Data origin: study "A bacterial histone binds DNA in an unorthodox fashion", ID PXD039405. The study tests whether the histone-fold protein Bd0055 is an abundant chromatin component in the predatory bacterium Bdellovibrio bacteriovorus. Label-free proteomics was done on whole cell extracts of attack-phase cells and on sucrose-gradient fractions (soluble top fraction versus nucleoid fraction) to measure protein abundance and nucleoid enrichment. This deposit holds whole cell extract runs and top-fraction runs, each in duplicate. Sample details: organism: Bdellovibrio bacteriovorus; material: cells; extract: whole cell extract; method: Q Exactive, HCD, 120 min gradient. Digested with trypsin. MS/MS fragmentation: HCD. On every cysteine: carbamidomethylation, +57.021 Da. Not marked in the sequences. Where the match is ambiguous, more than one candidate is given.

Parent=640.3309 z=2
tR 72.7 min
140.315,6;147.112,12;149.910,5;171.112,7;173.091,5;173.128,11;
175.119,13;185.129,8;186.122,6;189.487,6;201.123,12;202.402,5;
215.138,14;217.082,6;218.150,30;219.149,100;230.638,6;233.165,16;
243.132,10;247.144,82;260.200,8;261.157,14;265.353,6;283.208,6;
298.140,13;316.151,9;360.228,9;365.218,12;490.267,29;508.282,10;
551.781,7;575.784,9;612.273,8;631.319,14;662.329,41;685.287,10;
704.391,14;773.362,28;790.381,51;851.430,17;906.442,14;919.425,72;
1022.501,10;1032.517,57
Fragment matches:
147.112,y1
173.128,a2
201.123,b2
261.157,y2
298.140,b3-H2O
316.151,b3
490.267,y4
631.319,prec-H2O++
704.391,y6
851.430,y7
Proposed sequence: VTDLM(ox)TLTQNK (high, 95%)
Mods: oxidation on M5; Formula: C53H94N14O20S; Calculated mass: 1278.6490 Da; Precursor mass error: -1.3 ppm; Intensity explained: 17%; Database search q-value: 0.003; Source protein: Chromosome partition protein Smc (B9G79_17490, A0A1Z3NCN8); Location: 351-361
Looks chimeric with: VFIEQGCNIAK, 2+, precursor 639.83. Ions: y2 218.150, b2 247.144, b3 360.228, y6 662.329, y8 919.425, y9 1032.517